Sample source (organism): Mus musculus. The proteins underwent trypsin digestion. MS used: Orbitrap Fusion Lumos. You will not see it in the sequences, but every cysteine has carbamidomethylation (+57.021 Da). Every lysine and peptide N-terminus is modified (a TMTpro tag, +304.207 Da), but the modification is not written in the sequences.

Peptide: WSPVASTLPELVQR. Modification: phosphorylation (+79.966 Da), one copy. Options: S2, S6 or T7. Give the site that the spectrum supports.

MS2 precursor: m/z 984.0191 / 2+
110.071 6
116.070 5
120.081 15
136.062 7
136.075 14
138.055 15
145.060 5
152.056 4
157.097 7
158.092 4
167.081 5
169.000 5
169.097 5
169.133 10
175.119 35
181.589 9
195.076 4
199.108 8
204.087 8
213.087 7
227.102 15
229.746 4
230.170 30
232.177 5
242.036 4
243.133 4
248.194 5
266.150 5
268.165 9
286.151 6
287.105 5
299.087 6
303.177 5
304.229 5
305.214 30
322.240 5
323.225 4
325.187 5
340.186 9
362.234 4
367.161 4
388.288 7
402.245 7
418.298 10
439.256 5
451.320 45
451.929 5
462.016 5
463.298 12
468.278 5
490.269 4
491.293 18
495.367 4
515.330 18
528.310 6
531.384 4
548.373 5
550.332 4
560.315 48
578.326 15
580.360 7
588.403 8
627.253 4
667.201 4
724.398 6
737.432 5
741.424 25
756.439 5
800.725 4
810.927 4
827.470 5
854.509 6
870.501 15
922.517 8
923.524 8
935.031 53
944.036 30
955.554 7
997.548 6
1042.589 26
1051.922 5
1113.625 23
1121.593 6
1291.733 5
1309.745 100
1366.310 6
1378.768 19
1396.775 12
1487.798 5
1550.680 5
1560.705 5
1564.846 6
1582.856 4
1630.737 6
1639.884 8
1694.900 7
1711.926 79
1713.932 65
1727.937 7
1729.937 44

Ion evidence (y9 at 1042.589, y10 at 1113.625 and y12 at 1309.745) fits S2, not S6. The assignment to S2 agrees with y9 at 1042.589, y10 at 1113.625 and y12 at 1309.745, while the assignment to T7 does not. Assigned site S2: WS(ph)PVASTLPELVQR.

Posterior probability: 0.99
Identified fragments: {"158.092": "y1-NH3", "175.119": "y1", "268.165": "PVA internal", "286.151": "y2-NH3", "303.177": "y2", "305.214": "tag ion", "340.186": "LPE internal", "402.245": "y3", "439.256": "PELV internal", "463.298": "a1", "491.293": "b1", "515.330": "y4", "560.315": "b2-H3PO4", "724.398": "y6-NH3", "741.424": "y6", "756.439": "b4-H3PO4", "827.470": "b5-H3PO4", "854.509": "y7", "935.031": "prec-H3PO4²⁺", "955.554": "y8", "1042.589": "y9", "1113.625": "y10", "1291.733": "y12-H2O", "1309.745": "y12", "1378.768": "y13-H3PO4"}